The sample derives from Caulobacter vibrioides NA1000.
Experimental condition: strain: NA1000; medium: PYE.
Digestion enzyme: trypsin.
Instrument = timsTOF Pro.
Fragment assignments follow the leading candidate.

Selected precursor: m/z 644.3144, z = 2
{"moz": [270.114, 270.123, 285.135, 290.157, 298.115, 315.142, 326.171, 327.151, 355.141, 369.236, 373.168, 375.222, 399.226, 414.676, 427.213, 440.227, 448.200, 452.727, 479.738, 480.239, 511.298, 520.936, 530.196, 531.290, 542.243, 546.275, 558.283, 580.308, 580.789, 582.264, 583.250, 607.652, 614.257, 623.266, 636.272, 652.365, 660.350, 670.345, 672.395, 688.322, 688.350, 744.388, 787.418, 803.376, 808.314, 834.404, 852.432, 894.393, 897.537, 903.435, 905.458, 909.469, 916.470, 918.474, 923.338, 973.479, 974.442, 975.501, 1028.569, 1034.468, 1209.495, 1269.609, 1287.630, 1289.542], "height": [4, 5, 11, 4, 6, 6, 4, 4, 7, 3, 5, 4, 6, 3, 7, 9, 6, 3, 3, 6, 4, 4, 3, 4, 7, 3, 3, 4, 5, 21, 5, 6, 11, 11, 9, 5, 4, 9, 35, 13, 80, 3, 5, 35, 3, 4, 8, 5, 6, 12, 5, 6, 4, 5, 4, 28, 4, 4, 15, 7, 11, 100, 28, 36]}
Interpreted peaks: 375.222 is y3; 688.350 is y6; 803.376 is y7; 973.479 is y9; 315.142 is b2; 670.345 is y6-H2O; 298.115 is b2-NH3; 355.141 is b3-NH3; 582.264 is b5-H2O; 583.250 is b5-NH3; 326.171 is LDP internal; 542.243 is PSELD internal
Peptide call: QWGLDPSELDK (secure, 99%)
Error: -0.0 ppm; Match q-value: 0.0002; Organism: Caulobacter vibrioides; Measured neutral mass: 1286.614 Da